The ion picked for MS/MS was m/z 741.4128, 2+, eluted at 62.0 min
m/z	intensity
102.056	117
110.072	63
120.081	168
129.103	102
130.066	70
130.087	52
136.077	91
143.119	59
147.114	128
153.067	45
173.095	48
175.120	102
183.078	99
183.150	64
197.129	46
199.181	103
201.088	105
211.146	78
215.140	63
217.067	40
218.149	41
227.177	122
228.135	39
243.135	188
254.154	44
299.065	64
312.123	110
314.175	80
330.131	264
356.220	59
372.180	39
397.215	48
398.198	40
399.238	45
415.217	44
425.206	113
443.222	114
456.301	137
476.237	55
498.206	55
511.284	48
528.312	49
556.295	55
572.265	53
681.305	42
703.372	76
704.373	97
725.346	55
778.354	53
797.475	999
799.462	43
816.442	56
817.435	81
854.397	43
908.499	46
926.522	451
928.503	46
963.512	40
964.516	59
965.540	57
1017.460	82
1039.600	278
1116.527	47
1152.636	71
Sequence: EAELLEPLMPAIR
Est. probability: 99%
Next best: n/a
Molecular formula: C66H112N16O20S; Calculated monoisotopic mass: 1480.7960 Da; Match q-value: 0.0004; Source protein: Coatomer subunit beta (COPB1, P53618); Protein positions: 129-141; Residues the ladder does not order: E1-A2, P7-M9, P10-I12
Peaks accounted for:
102.056	117	a1
110.072	63	?
120.081	168	?
129.103	102	?
130.066	70	?
130.087	52	?
136.077	91	?
143.119	59	?
147.114	128	?
153.067	45	?
173.095	48	a2
175.120	102	y1
183.078	99	b2-H2O
183.150	64	internal PL-CO
197.129	46	?
199.181	103	internal LL-CO
201.088	105	b2
211.146	78	internal PL
215.140	63	internal EL-CO
217.067	40	?
218.149	41	?
227.177	122	internal LL
228.135	39	?
243.135	188	internal EL
254.154	44	?
299.065	64	?
312.123	110	b3-H2O
314.175	80	internal AEL
330.131	264	b3
356.220	59	internal ELL
372.180	39	?
397.215	48	?
398.198	40	?
399.238	45	y7²⁺
415.217	44	?
425.206	113	b4-H2O
443.222	114	b4
456.301	137	y4
476.237	55	?
498.206	55	?
511.284	48	?
528.312	49	?
556.295	55	b5
572.265	53	?
681.305	42	?
703.372	76	?
704.373	97	?
725.346	55	?
778.354	53	?
797.475	999	y7
799.462	43	?
816.442	56	?
817.435	81	?
854.397	43	?
908.499	46	y8-H2O
926.522	451	y8
928.503	46	?
963.512	40	?
964.516	59	?
965.540	57	?
1017.460	82	?
1039.600	278	y9
1116.527	47	?
1152.636	71	?

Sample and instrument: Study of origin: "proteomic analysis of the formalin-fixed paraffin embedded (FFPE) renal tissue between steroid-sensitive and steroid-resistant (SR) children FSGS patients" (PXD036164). organism=Homo sapiens. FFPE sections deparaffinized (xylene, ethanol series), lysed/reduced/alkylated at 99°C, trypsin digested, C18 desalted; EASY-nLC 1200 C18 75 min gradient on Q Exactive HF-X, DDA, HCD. Sample conditions: material: kidney biopsy, formalin-fixed paraffin-embedded; clinical group: focal segmental glomerulosclerosis (children). The sample was digested using trypsin. Tandem mass spectra were obtained by HCD.